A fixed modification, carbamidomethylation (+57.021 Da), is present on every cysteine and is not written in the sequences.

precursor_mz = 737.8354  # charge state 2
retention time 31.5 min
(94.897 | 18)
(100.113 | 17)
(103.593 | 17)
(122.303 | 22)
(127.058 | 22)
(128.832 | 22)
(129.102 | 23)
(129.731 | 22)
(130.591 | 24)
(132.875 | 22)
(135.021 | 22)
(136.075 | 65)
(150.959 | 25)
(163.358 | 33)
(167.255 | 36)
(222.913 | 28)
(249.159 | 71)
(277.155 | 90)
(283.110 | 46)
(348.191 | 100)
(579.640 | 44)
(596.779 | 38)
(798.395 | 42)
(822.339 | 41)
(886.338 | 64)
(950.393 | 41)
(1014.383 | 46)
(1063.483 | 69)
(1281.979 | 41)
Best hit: IYALQDM(ox)DGNYR
Reliability: 90%
Chemical formula: C63H95N17O22S | Precursor mass error: +0.3 ppm | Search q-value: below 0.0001 | Order not shown by the fragments: I1-Y2, D6-R12
Peaks accounted for:
(94.897 | 18) <unassigned>
(100.113 | 17) <unassigned>
(103.593 | 17) <unassigned>
(122.303 | 22) <unassigned>
(127.058 | 22) <unassigned>
(128.832 | 22) <unassigned>
(129.102 | 23) <unassigned>
(129.731 | 22) <unassigned>
(130.591 | 24) <unassigned>
(132.875 | 22) <unassigned>
(135.021 | 22) <unassigned>
(136.075 | 65) <Y immonium>
(150.959 | 25) <unassigned>
(163.358 | 33) <unassigned>
(167.255 | 36) <unassigned>
(222.913 | 28) <unassigned>
(249.159 | 71) <a2>
(277.155 | 90) <b2>
(283.110 | 46) <unassigned>
(348.191 | 100) <b3>
(579.640 | 44) <unassigned>
(596.779 | 38) <unassigned>
(798.395 | 42) <unassigned>
(822.339 | 41) <y7-CH4SO>
(886.338 | 64) <y7>
(950.393 | 41) <y8-CH4SO>
(1014.383 | 46) <y8>
(1063.483 | 69) <y9-CH4SO>
(1281.979 | 41) <unassigned>

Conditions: Biological source: Prevotella intermedia ATCC 25611 = DSM 20706. Anaerobic culture 24 h; membrane, vesicle and culture fluid fractions; partial TFMS deglycosylation; SDS-PAGE into 12 gel segments, in-gel trypsin digestion; nanoLC-MS/MS on Orbitrap Fusion Lumos with FAIMS (-25/-45 V), HCD and targeted CID. Experimental condition: strain: ATCC 25611; medium: brain-heart infusion and tryptic soy broth with hemin, vitamin K and cysteine; time: 24 h growth. Peptides were produced with trypsin as the protease. Acquired on Orbitrap Fusion Lumos.